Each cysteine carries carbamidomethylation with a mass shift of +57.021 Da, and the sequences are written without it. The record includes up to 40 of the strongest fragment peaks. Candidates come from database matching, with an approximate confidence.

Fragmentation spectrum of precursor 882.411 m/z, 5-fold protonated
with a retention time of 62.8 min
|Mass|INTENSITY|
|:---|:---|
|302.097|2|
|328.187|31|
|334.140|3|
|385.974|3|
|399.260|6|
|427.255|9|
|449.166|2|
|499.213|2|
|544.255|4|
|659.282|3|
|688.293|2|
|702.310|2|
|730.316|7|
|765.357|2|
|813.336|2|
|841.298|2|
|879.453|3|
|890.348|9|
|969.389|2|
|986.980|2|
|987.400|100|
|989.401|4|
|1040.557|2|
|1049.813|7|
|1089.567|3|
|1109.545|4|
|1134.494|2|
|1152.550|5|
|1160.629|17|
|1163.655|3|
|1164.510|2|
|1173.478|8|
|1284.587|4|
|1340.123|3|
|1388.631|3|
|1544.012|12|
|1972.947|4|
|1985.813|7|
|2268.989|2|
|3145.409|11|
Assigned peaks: 302.097: internal DGE; 328.187: b3; 334.140: internal GEF; 399.260: a4; 427.255: b4; 449.166: internal DGEF; 499.213: internal PGQTD; 544.255: y4; 659.282: y5; 730.316: y6; 890.348: y7; 969.389: y8-H2O; 987.400: y8; 1164.510: b11; 1173.478: y9; 1985.813: y17; 3145.409: y28
Assignment: VLDVMGTDGEFVPCLHSVGKPLAPGQTDEGQWPCADMEHK (prob. 90%)
Formula: C190H291N51O62S4; Monoisotopic mass: 4407.0068 Da; Share of listed intensity explained: 69%; Backbone bonds with an ion: 11 of 39; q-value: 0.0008; Source protein: Phosphoenolpyruvate carboxykinase [GTP] (pckG, A0A0B7H049); Residues: 156-195

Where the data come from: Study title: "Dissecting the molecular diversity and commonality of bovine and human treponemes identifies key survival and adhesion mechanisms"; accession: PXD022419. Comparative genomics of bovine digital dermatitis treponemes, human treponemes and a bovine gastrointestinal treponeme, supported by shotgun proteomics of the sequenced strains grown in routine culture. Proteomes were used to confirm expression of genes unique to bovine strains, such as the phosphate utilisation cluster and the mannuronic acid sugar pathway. Conditions of this sample: organism: Treponema phagedenis; material: cell pellet. The protease here was trypsin. MS used: Q Exactive.